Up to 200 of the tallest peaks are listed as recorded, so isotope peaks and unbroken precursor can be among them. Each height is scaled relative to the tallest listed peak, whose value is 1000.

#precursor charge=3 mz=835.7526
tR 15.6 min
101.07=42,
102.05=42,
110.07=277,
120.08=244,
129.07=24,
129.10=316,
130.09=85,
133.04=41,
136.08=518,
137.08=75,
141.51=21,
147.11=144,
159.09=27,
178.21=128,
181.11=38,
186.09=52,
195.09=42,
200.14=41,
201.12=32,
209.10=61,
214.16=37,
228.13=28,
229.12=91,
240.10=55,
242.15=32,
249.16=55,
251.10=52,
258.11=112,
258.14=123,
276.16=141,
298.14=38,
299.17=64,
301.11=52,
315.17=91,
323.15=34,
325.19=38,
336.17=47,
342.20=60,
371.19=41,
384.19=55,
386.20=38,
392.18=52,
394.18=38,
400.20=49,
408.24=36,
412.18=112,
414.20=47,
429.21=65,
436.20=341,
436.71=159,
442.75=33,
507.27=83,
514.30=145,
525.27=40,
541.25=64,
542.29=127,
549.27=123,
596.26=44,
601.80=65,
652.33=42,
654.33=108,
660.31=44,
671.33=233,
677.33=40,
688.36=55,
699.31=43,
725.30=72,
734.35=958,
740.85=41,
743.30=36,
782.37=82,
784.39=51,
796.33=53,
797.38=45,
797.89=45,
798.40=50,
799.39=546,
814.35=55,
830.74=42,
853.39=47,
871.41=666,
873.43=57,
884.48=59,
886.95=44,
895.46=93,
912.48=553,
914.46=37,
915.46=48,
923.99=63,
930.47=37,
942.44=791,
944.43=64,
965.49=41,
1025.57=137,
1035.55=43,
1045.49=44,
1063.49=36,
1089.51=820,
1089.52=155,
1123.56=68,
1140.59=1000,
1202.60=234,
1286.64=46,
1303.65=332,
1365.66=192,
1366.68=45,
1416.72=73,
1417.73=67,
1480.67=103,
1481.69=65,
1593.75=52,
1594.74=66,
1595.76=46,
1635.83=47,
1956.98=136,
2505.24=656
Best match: KGENIEQILDYLFAHGQLC(cam)EK
Match probability: 0.99
Theoretical neutral mass: 2504.2370 Da
Explained intensity: 79%
Measured neutral mass: 2504.236 Da
Stretches of unproven order: K1-E3
Fragment annotation:
Q immonium	101.07
E immonium	102.05
H immonium	110.07
F immonium	120.08
y1-18	129.10
y1-17	130.09
C(cam) immonium	133.04
Y immonium	136.08
Y immonium 13C	137.08
y1	147.11
int(AH-28)	181.11
int(GQ)	186.09
int(HG)	195.09
int(NI-28)	200.14
int(AH)	209.10
int(QI-28)	214.16
int(NI)	228.13
int(LD)	229.12
int(EQ-18)	240.10
int(QI)	242.15
int(EQ)	258.11
y2-18	258.14
y2	276.16
b3-17	298.14
int(GQL)	299.17
int(GEN)	301.11
b3	315.17
int(HGQ)	323.15
b6^2+	336.17
int(ILD)	342.20
int(IEQ)	371.19
int(LDY)	392.18
b7^2+	400.20
b4-17	412.18
int(GENI)	414.20
b4	429.21
y7^2+	436.20
a5	514.30
b5-17	525.27
b5	542.29
y4	549.27
y10^2+	601.80
b11^2+	652.33
y5-17	660.31
b6	671.33
y5	677.33
y6	734.35
y12^2+	740.85
b7-17	782.37
y13^2+	797.38
b7	799.39
y7-18	853.39
y7	871.41
a8	884.48
b8-17	895.46
b8	912.48
y8	942.44
b9	1025.57
b18^2+	1035.55
y9	1089.52
b10-17	1123.56
b10	1140.59
y10	1202.60
b11-17	1286.64
b11	1303.65
y11	1365.66
b12	1416.72
y12	1480.67
y13	1593.75
y13 13C	1594.74
y13 13C2	1595.76
b17	1956.98
precursor	2505.24

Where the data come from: Cleavage enzyme: trypsin. The peptides were measured on Orbitrap Fusion Lumos.